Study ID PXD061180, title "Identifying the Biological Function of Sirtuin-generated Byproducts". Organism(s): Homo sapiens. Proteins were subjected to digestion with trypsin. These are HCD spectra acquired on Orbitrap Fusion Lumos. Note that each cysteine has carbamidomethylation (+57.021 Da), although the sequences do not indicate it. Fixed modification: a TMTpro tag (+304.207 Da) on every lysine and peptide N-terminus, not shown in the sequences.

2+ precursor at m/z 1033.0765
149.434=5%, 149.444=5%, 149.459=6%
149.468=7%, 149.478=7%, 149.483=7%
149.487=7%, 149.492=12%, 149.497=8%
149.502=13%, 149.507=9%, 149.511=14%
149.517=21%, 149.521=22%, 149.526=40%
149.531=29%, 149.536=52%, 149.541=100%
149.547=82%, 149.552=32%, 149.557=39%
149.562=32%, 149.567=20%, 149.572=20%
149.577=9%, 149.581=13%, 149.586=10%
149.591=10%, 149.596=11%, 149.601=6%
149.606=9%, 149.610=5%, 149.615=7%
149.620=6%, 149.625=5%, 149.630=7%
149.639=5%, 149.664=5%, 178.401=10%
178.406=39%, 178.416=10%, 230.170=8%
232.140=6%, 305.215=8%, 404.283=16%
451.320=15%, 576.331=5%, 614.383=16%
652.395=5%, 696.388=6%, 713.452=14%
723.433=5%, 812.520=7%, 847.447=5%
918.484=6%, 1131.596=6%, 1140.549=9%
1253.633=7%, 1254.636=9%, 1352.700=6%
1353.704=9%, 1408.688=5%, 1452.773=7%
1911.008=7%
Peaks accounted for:
- 451.320: y1 +K
- 614.383: y2 +Y
- 713.452: y3 +V
- 812.520: y4 +V
- 404.283: b1 +V
- 696.388: b3 +YE
- 1140.549: b7
- 1253.633: b8 +I
- 1352.700: b9 +V
- 305.215: intact tag
- 1254.636: b8 isotope
- 1353.704: b9 isotope
Possible peptides:
* VYETDNNIVVYK, probability 0.90
Calculated monoisotopic mass: 2064.1389 Da; Precursor error: -0.2 ppm; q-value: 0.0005; Organism: Homo sapiens; Precursor neutral mass: 2064.138 Da
Probable co-eluting peptide: AAEAAEAAAAAAAAGSGK [z=2] - b3 576.331, y4 652.395, y5 723.433, b6 847.447, b7 918.484, b10 1131.596